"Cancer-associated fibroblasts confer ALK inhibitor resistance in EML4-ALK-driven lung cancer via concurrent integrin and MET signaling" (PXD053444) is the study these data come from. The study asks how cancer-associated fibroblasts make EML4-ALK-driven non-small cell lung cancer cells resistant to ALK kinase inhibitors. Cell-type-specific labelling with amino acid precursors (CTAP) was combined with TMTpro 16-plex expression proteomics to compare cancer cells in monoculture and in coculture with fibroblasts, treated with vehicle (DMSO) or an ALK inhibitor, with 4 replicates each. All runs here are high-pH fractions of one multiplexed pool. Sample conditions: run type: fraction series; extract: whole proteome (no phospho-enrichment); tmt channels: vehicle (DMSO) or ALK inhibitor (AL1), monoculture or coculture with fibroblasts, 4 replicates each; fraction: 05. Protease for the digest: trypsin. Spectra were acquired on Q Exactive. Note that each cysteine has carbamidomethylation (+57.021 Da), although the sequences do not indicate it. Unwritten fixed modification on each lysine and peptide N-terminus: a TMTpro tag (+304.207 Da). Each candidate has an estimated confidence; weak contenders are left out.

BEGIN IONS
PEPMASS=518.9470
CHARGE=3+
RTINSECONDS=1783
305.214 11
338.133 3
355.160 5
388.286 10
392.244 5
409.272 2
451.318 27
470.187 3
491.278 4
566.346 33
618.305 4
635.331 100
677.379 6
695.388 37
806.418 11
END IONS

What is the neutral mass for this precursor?
Neutral mass = 3 × (m/z − 1.00728) = 1553.819 Da.

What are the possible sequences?
SQDPQEDK
Certainty: 99%
Close rivals: nothing close

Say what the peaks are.
* 305.214 = intact tag
* 355.160 = internal-PQE
* 392.244 = b1
* 451.318 = y1
* 470.187 = internal-DPQE
* 566.346 = y2
* 618.305 = b3-NH3
* 635.331 = b3
* 677.379 = y3-H2O
* 695.388 = y3
* 806.418 = y4-NH3

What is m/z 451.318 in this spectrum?
The ion y1 accounts for m/z 451.318: the last residue (K), charge 1+.

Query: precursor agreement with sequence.
Calculated m/z 518.9467 implies an error of +0.6 ppm.

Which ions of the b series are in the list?
b1 and b3.